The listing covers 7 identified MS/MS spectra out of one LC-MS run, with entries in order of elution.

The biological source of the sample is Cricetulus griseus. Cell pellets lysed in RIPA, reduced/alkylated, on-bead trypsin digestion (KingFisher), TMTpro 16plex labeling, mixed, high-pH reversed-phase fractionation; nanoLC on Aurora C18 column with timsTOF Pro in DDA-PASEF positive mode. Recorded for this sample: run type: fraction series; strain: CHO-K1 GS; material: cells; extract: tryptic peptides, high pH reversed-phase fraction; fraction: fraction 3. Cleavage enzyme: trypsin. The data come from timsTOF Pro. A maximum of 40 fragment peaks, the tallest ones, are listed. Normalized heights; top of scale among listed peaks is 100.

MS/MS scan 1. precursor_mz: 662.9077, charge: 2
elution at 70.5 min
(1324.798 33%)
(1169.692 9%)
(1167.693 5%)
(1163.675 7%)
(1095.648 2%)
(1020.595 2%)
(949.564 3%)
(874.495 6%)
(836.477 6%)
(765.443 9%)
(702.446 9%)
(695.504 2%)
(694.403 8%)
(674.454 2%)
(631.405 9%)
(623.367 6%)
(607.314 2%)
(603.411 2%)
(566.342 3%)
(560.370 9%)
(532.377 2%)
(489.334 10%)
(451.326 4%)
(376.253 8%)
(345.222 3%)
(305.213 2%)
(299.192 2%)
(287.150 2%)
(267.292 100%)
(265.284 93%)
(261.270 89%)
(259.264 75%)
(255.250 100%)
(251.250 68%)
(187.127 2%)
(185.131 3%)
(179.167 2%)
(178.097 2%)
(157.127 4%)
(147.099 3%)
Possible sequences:
#1 (+304.21)-ALAAAGDK(+304.21)	strong
PTMs: a TMTpro tag on the N-terminus and a TMTpro tag on K8 | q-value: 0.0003 | Termini: one end was not made by the enzyme
Peak assignments:
whole tag 305.213
b1 376.253
y1 451.326
b2 489.334
a3 532.377
b3 560.370
y2 566.342
a4 603.411
y3 623.367
b4 631.405
a5 674.454
y4 694.403
b5 702.446
y5 765.443
y6 836.477
b7 874.495
y7 949.564
precursor 1324.798

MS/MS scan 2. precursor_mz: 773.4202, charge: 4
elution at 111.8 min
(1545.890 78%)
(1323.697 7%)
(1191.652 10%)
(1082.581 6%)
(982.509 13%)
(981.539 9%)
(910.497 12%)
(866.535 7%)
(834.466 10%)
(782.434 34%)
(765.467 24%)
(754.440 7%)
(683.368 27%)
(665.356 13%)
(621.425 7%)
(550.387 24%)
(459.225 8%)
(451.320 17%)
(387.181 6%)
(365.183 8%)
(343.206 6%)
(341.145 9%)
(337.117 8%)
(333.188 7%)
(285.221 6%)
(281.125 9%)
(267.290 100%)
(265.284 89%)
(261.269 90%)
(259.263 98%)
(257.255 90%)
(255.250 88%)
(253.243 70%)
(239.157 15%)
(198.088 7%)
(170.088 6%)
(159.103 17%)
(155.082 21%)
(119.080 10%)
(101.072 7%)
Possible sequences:
#1 (+304.21)-GFSSVQATQLQTTQSVEGATGSAVK(+304.21)	strong
PTMs: a TMTpro tag on the N-terminus and a TMTpro tag on K25 | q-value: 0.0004 | Termini: one end was not made by the enzyme
Peak assignments:
imm(Q) 101.072
y1 451.320
y2 550.387
y3 621.425
b4-H2O 665.356
b4 683.368
a5 754.440
y5 765.467
b5 782.434
y6 866.535
b6 910.497
b7 981.539
b8 1082.581

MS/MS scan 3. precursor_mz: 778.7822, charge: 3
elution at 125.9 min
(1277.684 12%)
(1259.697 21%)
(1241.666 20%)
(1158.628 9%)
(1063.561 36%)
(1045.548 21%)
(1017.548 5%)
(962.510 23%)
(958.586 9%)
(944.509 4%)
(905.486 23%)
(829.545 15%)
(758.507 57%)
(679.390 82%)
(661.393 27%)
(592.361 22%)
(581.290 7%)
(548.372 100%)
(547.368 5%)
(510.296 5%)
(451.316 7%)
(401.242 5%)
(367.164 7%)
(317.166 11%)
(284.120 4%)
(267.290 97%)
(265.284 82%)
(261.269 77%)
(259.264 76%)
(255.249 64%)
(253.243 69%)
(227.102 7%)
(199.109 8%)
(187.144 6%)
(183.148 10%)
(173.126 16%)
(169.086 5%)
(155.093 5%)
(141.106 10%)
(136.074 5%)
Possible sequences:
#1 (+304.21)-SSLSPEGTLTVEAPLPK(+304.21)	very strong
PTMs: a TMTpro tag on the N-terminus and a TMTpro tag on K17 | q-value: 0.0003 | Termini: one end was not made by the enzyme
Peak assignments:
PE-CO internal 199.109
PE internal 227.102
y1 451.316
y2 548.372
b3 592.361
b4 679.390
y4 758.507
y5 829.545
b6 905.486
b7-H2O 944.509
y6 958.586
b7 962.510
b8-H2O 1045.548
b8 1063.561
b9-H2O 1158.628
b10 1277.684

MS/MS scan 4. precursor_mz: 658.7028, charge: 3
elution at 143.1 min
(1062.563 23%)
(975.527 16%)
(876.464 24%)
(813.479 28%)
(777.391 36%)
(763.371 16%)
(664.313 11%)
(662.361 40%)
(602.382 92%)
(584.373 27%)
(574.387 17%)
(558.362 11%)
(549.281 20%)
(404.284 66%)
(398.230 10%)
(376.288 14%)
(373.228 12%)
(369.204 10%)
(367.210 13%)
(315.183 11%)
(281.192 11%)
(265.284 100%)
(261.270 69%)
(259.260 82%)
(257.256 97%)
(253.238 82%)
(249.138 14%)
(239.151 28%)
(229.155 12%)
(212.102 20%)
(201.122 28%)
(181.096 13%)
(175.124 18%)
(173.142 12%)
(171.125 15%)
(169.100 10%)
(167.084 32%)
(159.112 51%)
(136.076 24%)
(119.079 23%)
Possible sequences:
#1 (+304.21)-VPTPNVSVVDLTC(+57.02)RL	very strong
PTMs: a TMTpro tag on the N-terminus and carbamidomethylation on C13 | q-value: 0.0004 | Termini: one end was not made by the enzyme
Peak assignments:
a1 376.288
b1 404.284
y4 549.281
a3 574.387
b3-H2O 584.373
b3 602.382
y5 662.361
y6 777.391
b5 813.479
y7 876.464
y8 975.527
y9 1062.563

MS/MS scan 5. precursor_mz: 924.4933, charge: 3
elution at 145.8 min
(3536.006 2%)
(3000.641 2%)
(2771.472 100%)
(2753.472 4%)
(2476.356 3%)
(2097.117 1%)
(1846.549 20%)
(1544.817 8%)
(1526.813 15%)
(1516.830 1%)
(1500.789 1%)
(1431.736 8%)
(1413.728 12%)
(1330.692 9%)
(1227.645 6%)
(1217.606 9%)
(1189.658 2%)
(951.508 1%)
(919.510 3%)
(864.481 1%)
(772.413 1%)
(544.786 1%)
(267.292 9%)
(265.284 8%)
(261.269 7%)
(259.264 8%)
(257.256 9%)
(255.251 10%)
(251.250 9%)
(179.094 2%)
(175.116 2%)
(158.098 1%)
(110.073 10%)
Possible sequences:
#1 (+304.21)-ASAQTTSHELTIPNDLIGC(+57.02)IIGR	strong
PTMs: a TMTpro tag on the N-terminus and carbamidomethylation on C19 | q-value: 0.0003 | Termini: one end was not made by the enzyme
Peak assignments:
imm(H) 110.073
y1 175.116
b8++ 544.786
b6 864.481
b7 951.508
b9 1217.606
y11 1227.645
b10 1330.692
b11-H2O 1413.728
b11 1431.736
a12 1516.830
b12-H2O 1526.813
b12 1544.817
b17 2097.117
precursor 2771.472

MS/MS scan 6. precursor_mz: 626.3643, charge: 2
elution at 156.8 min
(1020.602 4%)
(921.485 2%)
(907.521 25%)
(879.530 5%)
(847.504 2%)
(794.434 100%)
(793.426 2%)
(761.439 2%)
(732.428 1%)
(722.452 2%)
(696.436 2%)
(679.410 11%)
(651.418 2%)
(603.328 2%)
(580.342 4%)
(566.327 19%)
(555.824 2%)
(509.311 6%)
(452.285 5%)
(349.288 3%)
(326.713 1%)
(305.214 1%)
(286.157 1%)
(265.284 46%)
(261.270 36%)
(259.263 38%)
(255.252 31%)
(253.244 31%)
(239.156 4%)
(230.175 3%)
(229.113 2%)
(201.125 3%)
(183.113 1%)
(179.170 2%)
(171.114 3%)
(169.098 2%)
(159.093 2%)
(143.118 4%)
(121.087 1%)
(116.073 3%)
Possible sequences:
#1 (+304.21)-FGGIDILVN	very strong
PTMs: a TMTpro tag on the N-terminus | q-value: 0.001 | Termini: one end was not made by the enzyme
Peak assignments:
GI-CO internal 143.118
GI internal 171.114
whole tag 305.214
b1 452.285
b2 509.311
b3 566.327
a4 651.418
b4 679.410
b5 794.434
a6 879.530
b6 907.521
b7 1020.602

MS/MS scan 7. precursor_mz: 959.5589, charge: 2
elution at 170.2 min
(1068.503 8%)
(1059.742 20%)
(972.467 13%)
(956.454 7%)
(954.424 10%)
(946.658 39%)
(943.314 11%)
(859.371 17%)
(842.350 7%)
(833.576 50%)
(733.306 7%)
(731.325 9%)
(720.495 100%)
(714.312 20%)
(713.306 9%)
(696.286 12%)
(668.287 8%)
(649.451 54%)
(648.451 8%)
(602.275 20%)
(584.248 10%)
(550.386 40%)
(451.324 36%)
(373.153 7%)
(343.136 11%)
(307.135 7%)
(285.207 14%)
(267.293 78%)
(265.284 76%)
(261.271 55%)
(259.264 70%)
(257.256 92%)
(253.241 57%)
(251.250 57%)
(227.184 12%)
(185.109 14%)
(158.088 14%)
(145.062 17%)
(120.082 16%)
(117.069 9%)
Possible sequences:
#1 ETSGNLEQLLLAVVK(+304.21)	very strong
PTMs: a TMTpro tag on K15
Peak assignments:
y1 451.324
y2 550.386
b6 602.275
y3 649.451
b7-H2O 713.306
y4 720.495
b7 731.325
y5 833.576
b8-NH3 842.350
b8 859.371
y6 946.658
b9 972.467
y7 1059.742
b10-NH3 1068.503